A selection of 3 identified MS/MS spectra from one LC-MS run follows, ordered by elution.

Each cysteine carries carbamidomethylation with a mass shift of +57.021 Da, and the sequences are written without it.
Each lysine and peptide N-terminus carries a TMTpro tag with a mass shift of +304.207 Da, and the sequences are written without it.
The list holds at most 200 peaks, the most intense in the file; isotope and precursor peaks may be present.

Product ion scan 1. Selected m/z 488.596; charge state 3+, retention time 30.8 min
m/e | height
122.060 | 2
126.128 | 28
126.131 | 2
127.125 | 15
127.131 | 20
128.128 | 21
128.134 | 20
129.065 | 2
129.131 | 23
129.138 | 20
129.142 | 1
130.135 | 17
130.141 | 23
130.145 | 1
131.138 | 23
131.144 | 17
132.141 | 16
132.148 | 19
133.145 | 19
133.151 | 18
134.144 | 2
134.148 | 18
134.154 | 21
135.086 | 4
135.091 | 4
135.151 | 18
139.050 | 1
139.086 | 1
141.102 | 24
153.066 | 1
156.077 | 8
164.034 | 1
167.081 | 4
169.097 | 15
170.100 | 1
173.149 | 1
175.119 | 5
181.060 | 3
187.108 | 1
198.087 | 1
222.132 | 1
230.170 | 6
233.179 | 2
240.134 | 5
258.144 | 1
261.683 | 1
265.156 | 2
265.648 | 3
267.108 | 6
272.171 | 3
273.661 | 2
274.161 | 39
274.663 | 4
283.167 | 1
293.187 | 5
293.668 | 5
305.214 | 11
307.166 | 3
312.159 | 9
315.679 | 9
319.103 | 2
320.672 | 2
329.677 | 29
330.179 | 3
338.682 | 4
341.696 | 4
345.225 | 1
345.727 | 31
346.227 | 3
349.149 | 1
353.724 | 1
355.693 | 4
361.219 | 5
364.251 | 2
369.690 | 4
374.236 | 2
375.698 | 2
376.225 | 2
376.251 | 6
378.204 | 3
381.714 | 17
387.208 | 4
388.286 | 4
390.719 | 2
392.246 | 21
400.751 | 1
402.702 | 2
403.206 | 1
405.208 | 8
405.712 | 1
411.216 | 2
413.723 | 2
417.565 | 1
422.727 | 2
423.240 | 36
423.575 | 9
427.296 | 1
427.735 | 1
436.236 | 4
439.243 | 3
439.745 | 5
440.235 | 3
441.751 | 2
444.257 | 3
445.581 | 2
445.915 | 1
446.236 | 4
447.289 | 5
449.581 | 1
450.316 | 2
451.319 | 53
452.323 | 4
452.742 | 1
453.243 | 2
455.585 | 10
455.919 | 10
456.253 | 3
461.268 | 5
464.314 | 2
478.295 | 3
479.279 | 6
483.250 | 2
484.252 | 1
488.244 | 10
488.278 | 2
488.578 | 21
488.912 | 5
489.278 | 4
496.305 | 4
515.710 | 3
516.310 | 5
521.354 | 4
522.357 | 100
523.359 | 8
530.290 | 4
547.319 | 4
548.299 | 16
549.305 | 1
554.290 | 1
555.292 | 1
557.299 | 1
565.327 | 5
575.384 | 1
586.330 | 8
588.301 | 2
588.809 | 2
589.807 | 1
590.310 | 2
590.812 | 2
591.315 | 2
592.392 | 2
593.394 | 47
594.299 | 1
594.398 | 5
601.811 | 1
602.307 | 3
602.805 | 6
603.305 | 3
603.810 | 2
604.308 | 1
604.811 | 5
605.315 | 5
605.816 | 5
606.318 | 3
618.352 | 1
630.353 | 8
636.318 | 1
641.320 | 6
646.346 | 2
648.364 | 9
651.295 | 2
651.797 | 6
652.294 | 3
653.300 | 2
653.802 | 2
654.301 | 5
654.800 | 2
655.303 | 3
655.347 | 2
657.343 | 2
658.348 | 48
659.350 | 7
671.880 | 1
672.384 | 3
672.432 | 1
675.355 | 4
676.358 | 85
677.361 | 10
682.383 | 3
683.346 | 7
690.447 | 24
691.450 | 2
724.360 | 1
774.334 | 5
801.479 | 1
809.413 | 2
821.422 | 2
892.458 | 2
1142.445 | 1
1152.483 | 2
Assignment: SSS(ph)QPAAK [95%]
Labelled peaks: 522.357 = y2; 676.358 = b4-H3PO4; 451.319 = y1; 593.394 = y3; 345.727 = y4++; 126.128 = tag reporter; 690.447 = y4; 141.102 = int PA-CO; 130.141 = tag reporter; 131.138 = tag reporter; 129.131 = tag reporter; 128.128 = tag reporter; 134.154 = tag reporter; 392.246 = b1; 129.138 = tag reporter; 127.131 = tag reporter; 128.134 = tag reporter; 133.145 = tag reporter; 132.148 = tag reporter; 134.148 = tag reporter; 133.151 = tag reporter; 135.151 = tag reporter; 130.135 = tag reporter; 131.144 = tag reporter; 548.299 = b3-H3PO4; 132.141 = tag reporter; 127.125 = tag reporter; 169.097 = int PA; 305.214 = cleaved tag; 677.361 = b4-H3PO4 M+1; 523.359 = y2 M+1; 479.279 = b2; 774.334 = b4; 461.268 = b2-H2O; 240.134 = int PAA; 594.398 = y3 M+1; 452.323 = y1 M+1; 346.227 = y4++ M+1; 691.450 = y4 M+1; 364.251 = a1; 134.144 = tag reporter; 126.131 = tag reporter; 801.479 = y5-NH3; 261.683 = y2++; 549.305 = b3-H3PO4 M+1; 575.384 = y3-H2O; 130.145 = tag reporter; 672.432 = y4-H2O; 129.142 = tag reporter; 170.100 = int PA M+1

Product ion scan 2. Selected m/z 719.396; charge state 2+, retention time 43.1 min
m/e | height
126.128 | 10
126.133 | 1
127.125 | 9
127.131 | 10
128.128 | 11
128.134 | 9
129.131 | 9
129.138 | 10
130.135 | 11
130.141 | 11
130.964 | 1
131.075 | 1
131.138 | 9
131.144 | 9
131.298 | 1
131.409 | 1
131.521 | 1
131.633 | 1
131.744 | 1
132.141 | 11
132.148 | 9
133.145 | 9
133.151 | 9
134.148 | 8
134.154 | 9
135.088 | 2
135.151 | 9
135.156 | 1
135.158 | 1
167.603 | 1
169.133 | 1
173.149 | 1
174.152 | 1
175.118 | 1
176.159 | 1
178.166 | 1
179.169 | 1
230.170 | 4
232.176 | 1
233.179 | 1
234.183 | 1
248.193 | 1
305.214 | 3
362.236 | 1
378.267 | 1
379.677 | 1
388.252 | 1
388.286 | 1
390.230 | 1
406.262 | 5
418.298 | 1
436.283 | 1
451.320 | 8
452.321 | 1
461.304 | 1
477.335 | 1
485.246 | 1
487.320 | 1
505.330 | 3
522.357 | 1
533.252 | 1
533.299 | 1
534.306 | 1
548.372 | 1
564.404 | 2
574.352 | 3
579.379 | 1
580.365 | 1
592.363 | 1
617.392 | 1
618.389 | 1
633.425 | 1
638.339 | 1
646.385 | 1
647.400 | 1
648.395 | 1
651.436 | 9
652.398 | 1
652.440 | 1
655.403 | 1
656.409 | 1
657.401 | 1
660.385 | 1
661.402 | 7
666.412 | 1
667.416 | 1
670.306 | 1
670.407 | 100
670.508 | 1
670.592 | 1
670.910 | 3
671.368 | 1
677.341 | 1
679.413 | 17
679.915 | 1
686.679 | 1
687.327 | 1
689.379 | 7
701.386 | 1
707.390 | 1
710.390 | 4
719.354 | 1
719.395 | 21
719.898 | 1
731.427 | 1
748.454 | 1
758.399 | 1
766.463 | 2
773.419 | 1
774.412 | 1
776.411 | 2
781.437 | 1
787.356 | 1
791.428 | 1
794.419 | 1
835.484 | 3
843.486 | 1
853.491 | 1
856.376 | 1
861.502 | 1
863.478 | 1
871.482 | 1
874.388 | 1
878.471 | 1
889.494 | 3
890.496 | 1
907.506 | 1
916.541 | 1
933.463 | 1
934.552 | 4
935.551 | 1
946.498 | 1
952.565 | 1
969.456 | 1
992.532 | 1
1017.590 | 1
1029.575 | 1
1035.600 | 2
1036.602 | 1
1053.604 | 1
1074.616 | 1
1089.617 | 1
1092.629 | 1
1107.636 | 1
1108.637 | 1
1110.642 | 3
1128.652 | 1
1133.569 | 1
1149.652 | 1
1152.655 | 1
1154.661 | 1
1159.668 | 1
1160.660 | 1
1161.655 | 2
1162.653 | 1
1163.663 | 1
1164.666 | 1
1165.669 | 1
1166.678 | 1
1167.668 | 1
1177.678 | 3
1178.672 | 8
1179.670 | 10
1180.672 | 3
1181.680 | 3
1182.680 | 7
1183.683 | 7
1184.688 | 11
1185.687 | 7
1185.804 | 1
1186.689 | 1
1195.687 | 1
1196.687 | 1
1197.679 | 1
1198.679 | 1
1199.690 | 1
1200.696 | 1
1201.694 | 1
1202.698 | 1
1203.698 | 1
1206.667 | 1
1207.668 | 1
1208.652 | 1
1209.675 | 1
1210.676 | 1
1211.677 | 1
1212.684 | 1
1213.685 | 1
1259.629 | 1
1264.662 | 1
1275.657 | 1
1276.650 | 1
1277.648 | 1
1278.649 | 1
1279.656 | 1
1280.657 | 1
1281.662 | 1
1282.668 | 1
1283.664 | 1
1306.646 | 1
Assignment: TVS(ph)DSIK [99%]
Labelled peaks: 670.407 = p-H3PO4++; 719.395 = p++; 130.141 = tag reporter; 130.135 = tag reporter; 132.141 = tag reporter; 128.128 = tag reporter; 126.128 = tag reporter; 127.131 = tag reporter; 129.138 = tag reporter; 131.138 = tag reporter; 133.145 = tag reporter; 134.154 = tag reporter; 131.144 = tag reporter; 135.151 = tag reporter; 128.134 = tag reporter; 132.148 = tag reporter; 127.125 = tag reporter; 651.436 = y3; 129.131 = tag reporter; 133.151 = tag reporter; 134.148 = tag reporter; 451.320 = y1; 689.379 = b4-H3PO4; 406.262 = b1; 710.390 = p-H2O++; 934.552 = y6-H3PO4; 889.494 = b6-H3PO4; 505.330 = b2; 670.910 = p-H3PO4++ M+1; 574.352 = b3-H3PO4; 835.484 = y5-H3PO4; 305.214 = cleaved tag; 766.463 = y4; 776.411 = b5-H3PO4; 564.404 = y2; 787.356 = b4; 969.456 = b6-H2O; 933.463 = y5; 487.320 = b2-H2O; 633.425 = y3-H2O; 477.335 = a2; 378.267 = a1; 856.376 = b5-H2O; 748.454 = y4-H2O; 935.551 = y6-H3PO4 M+1; 652.440 = y3 M+1; 452.321 = y1 M+1; 135.156 = tag reporter; 135.158 = tag reporter; 874.388 = b5; 126.133 = tag reporter; 719.898 = p++ M+1; 890.496 = b6-H3PO4 M+1

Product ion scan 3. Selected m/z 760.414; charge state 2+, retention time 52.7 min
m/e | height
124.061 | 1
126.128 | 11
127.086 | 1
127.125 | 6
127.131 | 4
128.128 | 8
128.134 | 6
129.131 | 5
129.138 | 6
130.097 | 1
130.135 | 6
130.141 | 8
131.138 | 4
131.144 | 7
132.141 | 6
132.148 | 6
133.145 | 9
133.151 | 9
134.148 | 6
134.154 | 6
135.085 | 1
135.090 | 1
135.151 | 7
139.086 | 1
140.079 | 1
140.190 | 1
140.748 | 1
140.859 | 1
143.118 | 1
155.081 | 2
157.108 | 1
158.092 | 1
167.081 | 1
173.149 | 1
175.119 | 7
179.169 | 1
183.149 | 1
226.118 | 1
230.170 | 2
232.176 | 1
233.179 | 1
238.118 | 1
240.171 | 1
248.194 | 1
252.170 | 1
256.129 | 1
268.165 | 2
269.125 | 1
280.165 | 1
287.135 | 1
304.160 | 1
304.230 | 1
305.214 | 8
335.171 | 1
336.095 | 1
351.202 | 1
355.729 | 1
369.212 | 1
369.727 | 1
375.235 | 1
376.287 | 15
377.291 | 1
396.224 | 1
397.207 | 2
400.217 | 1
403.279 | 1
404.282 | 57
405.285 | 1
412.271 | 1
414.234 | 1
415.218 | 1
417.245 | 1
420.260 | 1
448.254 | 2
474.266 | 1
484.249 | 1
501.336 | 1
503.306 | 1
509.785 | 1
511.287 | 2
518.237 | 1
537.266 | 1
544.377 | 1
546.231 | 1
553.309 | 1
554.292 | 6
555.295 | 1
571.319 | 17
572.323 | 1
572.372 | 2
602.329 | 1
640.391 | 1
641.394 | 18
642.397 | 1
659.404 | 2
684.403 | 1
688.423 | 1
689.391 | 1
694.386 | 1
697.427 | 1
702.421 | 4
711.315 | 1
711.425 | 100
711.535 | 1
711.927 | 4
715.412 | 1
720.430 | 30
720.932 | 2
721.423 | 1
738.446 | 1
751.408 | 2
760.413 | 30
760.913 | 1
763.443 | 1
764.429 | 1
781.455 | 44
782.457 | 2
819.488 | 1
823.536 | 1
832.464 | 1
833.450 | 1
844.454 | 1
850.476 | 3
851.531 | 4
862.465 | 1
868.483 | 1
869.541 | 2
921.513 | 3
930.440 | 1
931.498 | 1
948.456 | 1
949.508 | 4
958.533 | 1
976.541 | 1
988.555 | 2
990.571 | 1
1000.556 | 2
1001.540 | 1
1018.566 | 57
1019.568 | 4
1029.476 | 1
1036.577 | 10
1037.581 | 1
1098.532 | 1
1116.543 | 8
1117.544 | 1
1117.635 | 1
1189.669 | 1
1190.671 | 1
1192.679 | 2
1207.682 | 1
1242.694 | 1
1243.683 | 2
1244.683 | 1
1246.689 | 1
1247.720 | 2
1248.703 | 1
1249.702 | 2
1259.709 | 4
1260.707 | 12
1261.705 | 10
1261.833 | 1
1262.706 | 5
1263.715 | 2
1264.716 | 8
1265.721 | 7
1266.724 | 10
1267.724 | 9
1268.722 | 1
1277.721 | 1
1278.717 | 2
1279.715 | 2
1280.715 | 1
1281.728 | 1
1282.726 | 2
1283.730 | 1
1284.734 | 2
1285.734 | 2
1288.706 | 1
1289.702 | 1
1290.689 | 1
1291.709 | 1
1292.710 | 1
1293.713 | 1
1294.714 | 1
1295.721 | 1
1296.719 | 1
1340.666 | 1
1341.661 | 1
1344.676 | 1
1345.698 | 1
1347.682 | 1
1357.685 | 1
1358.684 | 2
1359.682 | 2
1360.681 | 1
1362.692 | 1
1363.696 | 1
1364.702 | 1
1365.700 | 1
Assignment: VPAS(ph)PLPGLER [99%]
Labelled peaks: 711.425 = p-H3PO4++; 404.282 = b1; 1018.566 = y10-H3PO4; 781.455 = y7; 760.413 = p++; 641.394 = b4-H3PO4; 571.319 = y5; 376.287 = a1; 126.128 = tag reporter; 133.145 = tag reporter; 133.151 = tag reporter; 1116.543 = y10; 130.141 = tag reporter; 128.128 = tag reporter; 305.214 = cleaved tag; 175.119 = y1; 131.144 = tag reporter; 135.151 = tag reporter; 128.134 = tag reporter; 132.148 = tag reporter; 134.154 = tag reporter; 554.292 = y5-NH3; 129.138 = tag reporter; 130.135 = tag reporter; 134.148 = tag reporter; 132.141 = tag reporter; 127.125 = tag reporter; 129.131 = tag reporter; 127.131 = tag reporter; 949.508 = b6; 1019.568 = y10-H3PO4 M+1; 851.531 = b6-H3PO4; 711.927 = p-H3PO4++ M+1; 131.138 = tag reporter; 850.476 = y8-H3PO4; 921.513 = y9-H3PO4; 397.207 = int PGLE; 782.457 = y7 M+1; 572.372 = b3; 751.408 = p-H2O++; 1247.720 = b10-H3PO4; 155.081 = int PG; 268.165 = int LPG; 553.309 = y5-H2O; 931.498 = b6-H2O; 760.913 = p++ M+1; 684.403 = y6; 764.429 = y7-NH3; 763.443 = y7-H2O; 474.266 = y4; 501.336 = b2; 930.440 = y8-H2O; 158.092 = y1-NH3; 304.160 = y2; 738.446 = b5-H3PO4; 157.108 = y1-H2O; 544.377 = a3; 417.245 = y3; 287.135 = y2-NH3; 1117.544 = y10 M+1; 1098.532 = y10-H2O; 572.323 = y5 M+1; 546.231 = int PAS(ph)PL; 948.456 = y8; 509.785 = y10-H3PO4++; 405.285 = b1 M+1; 1345.698 = b10; 127.086 = int PG-CO; 642.397 = b4-H3PO4 M+1; 336.095 = int PAS(ph); 555.295 = y5-NH3 M+1; 400.217 = y3-NH3; 377.291 = a1 M+1

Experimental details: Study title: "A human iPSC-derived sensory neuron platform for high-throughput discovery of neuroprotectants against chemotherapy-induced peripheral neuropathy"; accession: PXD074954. The analysed material came from Homo sapiens. The study builds a human iPSC-derived sensory neuron model of paclitaxel-induced axon degeneration and screens kinase inhibitors for neuroprotection, identifying STE20 kinases (MAP4K4, MINK1, TNIK) as targets. This dataset holds the 24 high-pH reversed-phase fractions of one TMTpro 18plex phosphoproteome multiplex, in which the compared conditions are mixed within each run. Sample conditions: run type: fraction series; extract: Fe-NTA phosphopeptide enrichment; fraction: 18. Protein cleavage by trypsin. MS/MS on Orbitrap Ascend, fragmentation by HCD.